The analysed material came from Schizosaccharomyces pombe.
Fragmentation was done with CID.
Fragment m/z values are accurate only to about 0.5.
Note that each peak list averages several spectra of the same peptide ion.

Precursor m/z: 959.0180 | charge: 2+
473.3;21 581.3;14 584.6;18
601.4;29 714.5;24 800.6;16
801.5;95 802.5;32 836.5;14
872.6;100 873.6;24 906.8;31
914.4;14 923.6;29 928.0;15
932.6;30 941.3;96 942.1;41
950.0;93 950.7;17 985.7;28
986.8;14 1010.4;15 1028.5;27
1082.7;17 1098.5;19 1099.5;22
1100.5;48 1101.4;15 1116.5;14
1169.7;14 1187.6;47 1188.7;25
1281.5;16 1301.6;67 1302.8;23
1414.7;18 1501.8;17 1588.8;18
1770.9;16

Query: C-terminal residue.
K, lysine.

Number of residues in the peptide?
Peptide length = 18 residues.

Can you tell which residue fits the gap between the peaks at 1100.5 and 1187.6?
A difference of 87.1 is observed; it matches serine (S), residue mass 87.0.

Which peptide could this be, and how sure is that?
QSLSSLNSDIASLQQVVK, 99%

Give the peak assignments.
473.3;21[y4] 581.3;14[?] 584.6;18[?]
601.4;29[y5] 714.5;24[y6] 800.6;16[?]
801.5;95[y7] 802.5;32[y7 13C] 836.5;14[?]
872.6;100[y8] 873.6;24[y8 13C] 906.8;31[?]
914.4;14[b9-H2O] 923.6;29[?] 928.0;15[?]
932.6;30[b9] 941.3;96[?] 942.1;41[?]
950.0;93[prec-H2O²⁺] 950.7;17[?] 985.7;28[y9]
986.8;14[y9 13C] 1010.4;15[?] 1028.5;27[b10-NH3]
1082.7;17[y10-H2O] 1098.5;19[b11-H2O] 1099.5;22[b11-NH3]
1100.5;48[y10] 1101.4;15[y10 13C] 1116.5;14[b11]
1169.7;14[y11-H2O] 1187.6;47[y11] 1188.7;25[y11 13C]
1281.5;16[?] 1301.6;67[y12] 1302.8;23[?]
1414.7;18[y13] 1501.8;17[y14] 1588.8;18[y15]
1770.9;16[b17]

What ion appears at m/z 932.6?
You are looking at b9 at m/z 932.6, which corresponds to the first 9 residues (QSLSSLNSD), charge 1+.

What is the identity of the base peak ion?
The peak at m/z 872.6 comes from y8, that is, the last 8 residues (ASLQQVVK), charge 1+.